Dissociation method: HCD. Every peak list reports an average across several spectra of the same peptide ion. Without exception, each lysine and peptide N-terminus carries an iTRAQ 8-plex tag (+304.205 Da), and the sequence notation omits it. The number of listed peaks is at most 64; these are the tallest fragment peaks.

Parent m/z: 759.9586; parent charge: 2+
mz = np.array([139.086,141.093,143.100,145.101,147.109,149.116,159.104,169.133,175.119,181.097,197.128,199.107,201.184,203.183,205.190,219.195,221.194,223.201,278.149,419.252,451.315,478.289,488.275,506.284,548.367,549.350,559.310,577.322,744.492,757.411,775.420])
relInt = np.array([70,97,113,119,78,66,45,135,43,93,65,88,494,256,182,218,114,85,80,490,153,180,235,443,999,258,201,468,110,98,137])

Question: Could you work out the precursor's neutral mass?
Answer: The m/z less the proton mass (1.00728), all multiplied by 2, is 1517.903 Da.

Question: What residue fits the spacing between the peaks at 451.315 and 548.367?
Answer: The interval measures 97.052 and matches proline (P), residue mass 97.053.

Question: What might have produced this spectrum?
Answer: NSAPTPVPK - 0.99

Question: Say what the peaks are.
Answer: 451.315 [y_1], 548.367 [y_2], 744.492 [y_4], 419.252 [b_1], 506.284 [b_2], 577.322 [b_3], 775.420 [b_5], 488.275 [b_2-18], 559.310 [b_3-18], 757.411 [b_5-18], 478.289 [a_2], 169.133 [internal-PV-28], 181.097 [internal-PT-18], 197.128 [internal-PV], 199.107 [internal-PT]

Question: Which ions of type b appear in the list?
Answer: b1, b2, b3 and b5.

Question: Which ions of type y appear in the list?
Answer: y1, y2 and y4.